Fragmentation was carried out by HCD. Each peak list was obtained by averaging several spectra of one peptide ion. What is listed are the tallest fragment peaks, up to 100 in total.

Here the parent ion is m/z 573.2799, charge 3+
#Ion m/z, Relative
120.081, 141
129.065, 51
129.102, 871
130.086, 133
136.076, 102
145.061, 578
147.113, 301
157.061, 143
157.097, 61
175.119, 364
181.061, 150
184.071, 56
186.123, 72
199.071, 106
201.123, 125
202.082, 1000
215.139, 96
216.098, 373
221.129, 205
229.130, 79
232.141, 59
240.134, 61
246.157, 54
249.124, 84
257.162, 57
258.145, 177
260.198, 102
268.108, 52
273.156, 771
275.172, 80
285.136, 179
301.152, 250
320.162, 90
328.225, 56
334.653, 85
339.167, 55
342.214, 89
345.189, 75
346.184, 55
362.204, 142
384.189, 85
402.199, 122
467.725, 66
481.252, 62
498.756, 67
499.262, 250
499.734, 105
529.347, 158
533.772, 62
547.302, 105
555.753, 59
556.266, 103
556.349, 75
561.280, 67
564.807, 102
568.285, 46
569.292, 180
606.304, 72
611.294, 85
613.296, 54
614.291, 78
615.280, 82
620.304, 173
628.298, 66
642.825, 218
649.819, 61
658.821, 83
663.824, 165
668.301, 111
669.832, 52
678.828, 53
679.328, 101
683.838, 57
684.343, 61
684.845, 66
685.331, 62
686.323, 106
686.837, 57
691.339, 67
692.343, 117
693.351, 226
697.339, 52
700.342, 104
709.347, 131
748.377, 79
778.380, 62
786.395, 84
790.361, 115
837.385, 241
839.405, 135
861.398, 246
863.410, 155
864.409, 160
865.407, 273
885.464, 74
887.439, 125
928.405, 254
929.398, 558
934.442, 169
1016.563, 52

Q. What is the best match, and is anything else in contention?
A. SGGVTFAAR[Dioxidation]PQDHSQK
How sure: secure
Alternatives: none

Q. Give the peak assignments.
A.
* 202.082 = b3
* 129.102 = y1-H2O
* 273.156 = a4
* 145.061 = b2
* 147.113 = y1
* 301.152 = b4
* 499.262 = y4
* 258.145 = y2-NH3
* 620.304 = b7
* 362.204 = y3
* 120.081 = imm F
* 839.405 = y7
* 130.086 = y1-NH3
* 709.347 = y12²⁺
* 402.199 = b5
* 700.342 = y12-H2O²⁺
* 320.162 = internal-TFA
* 384.189 = b5-H2O
* 658.821 = y11²⁺
* 275.172 = y2
* 614.291 = y5
* 691.339 = b8
* 778.380 = y14-H2O²⁺
* 481.252 = y4-H2O
* 649.819 = y11-H2O²⁺
* 257.162 = y2-H2O
* 184.071 = b3-H2O